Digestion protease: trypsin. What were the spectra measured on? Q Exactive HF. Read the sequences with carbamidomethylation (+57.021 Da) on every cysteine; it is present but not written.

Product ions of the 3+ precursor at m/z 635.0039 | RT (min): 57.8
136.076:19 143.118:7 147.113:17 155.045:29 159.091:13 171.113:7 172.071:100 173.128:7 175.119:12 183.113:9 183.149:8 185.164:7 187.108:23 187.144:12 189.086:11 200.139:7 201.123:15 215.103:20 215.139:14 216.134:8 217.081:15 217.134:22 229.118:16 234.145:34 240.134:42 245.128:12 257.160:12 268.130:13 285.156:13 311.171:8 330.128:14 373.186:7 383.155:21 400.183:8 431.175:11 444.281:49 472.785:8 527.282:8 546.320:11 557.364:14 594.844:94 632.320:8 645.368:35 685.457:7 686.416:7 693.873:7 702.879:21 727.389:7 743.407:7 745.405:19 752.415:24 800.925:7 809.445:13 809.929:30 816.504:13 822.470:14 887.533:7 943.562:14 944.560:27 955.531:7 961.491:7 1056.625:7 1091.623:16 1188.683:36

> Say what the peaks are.
172.071 b2; 594.844 y11²⁺; 444.281 y4; 1188.683 y11; 645.368 y12²⁺; 234.145 y2; 809.929 y15²⁺; 155.045 b2-NH3; 944.560 y9; 752.415 y14²⁺; 187.108 internal-N(deam)V-CO; 217.134 internal-PF-CO; 702.879 y13²⁺; 383.155 b4-NH3; 215.103 internal-N(deam)V; 147.113 y1; 1091.623 y10; 229.118 internal-IN(deam); 217.081 internal-DT; 201.123 internal-IS; 330.128 internal-N(deam)VD; 557.364 y5; 816.504 y7; 268.130 b3-NH3; 285.156 b3; 245.128 internal-PF; 257.160 a3; 546.320 y10²⁺; 189.086 internal-DT-CO; 431.175 internal-N(deam)VDT; 183.113 internal-IS-H2O; 400.183 b4; 216.134 y2-H2O; 472.785 y9²⁺; 632.320 internal-PFGAMK; 693.873 y13-H2O²⁺; 887.533 y8; 685.457 y6; 373.186 internal-PFGA; 800.925 y15-H2O²⁺; 743.407 y14-H2O²⁺; 173.128 internal-IS-CO

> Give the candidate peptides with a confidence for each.
GNIN(deam)VDTPFGAMKLPISK (0.99)